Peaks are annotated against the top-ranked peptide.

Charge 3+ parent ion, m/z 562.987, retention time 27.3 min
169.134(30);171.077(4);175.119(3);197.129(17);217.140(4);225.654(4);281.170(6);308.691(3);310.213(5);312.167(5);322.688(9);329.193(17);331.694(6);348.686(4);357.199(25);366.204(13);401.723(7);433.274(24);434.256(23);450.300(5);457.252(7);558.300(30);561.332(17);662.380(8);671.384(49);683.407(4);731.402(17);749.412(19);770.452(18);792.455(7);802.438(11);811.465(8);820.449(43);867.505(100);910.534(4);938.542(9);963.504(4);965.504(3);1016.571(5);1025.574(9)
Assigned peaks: 175.119 y1 +R; 329.193 y3 +PG; 457.252 y4 +Q; 558.300 y5 +T; 671.384 y6 +L; 770.452 y7 +V; 867.505 y8 +P; 434.256 y8 2+; 938.542 y9 +A; 1025.574 y10 +S; 433.274 b1 +(tmtpro)-Q; 561.332 b2 +Q; 662.380 b3 +T; 749.412 b4 +S; 820.449 b5 +A; 1016.571 b7 +PV; 312.167 y3-NH3; 731.402 b4-H2O; 802.438 b5-H2O; 792.455 a5; 169.134 PV-CO internal; 197.129 PV internal; 310.213 PVL internal
Call: (tmtpro)-QQTSAPVLTQPGR
Probability correct: 99%
Modifications: a TMTpro tag on the N-terminus
Calculated monoisotopic mass: 1685.9385 Da
Intensity explained: 81%
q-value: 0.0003
Measured neutral mass: 1685.939 Da

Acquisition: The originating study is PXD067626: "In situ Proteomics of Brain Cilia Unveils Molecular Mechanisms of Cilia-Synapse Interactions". Biological source: Mus musculus. Sample conditions: extract: streptavidin-enriched biotinylated proteins; fraction: fraction 7. The protein sample was treated with trypsin for digestion. Frag. method: HCD.